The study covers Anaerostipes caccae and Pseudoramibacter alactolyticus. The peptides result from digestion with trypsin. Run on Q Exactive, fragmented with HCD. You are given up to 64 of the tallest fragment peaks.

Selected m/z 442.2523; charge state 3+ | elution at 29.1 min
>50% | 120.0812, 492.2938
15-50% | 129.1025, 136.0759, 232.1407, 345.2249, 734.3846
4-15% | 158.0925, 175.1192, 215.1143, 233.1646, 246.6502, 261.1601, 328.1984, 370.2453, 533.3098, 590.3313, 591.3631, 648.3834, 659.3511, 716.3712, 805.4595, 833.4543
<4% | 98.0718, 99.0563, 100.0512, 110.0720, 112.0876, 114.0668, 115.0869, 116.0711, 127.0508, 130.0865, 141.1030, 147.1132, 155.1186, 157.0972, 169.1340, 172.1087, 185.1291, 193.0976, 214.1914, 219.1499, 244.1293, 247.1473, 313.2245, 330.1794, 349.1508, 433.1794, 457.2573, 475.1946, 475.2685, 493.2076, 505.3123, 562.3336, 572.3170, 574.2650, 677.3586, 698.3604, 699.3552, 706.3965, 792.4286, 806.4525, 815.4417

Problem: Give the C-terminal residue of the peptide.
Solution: It is arginine (R).

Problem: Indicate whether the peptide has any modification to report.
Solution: No reportable modification.

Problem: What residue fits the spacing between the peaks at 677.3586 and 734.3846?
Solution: A difference of 57.0260 is observed; it matches glycine (G), residue mass 57.0215.

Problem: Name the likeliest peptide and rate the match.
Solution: KLAGYGSGVFLGR
Confidence: 99%

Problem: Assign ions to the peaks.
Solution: y1 175.1192; y2 232.1407; y3 345.2249; y4 492.2938; y4++ 246.6502; y5 591.3631; y6 648.3834; b3 313.2245; b4 370.2453; b5 533.3098; b6 590.3313; b7 677.3586; b8 734.3846; b9 833.4543; y1-NH3 158.0925; y2-NH3 215.1143; y3-NH3 328.1984; y4-NH3 475.2685; b6-H2O 572.3170; b7-H2O 659.3511; b7-H2O++ 330.1794; b8-H2O 716.3712; b9-H2O 815.4417; a2 214.1914; a5 505.3123; a6 562.3336; a9 805.4595; internal-GV-CO 129.1025; internal-GV 157.0972; internal-LA 185.1291; internal-FL-CO 233.1646; internal-SGV 244.1293; internal-FL 261.1601; internal-AGYG 349.1508; R-NH3 immonium 112.0876; F immonium 120.0812; Y immonium 136.0759

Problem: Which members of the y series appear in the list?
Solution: y1, y2, y3, y4, y5 and y6.

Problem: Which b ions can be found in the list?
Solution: b3, b4, b5, b6, b7, b8 and b9.

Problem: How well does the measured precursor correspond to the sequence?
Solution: Against the calculated m/z of 442.2506, the error is +3.9 ppm.

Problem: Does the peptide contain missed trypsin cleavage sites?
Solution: The count is 1, after K1.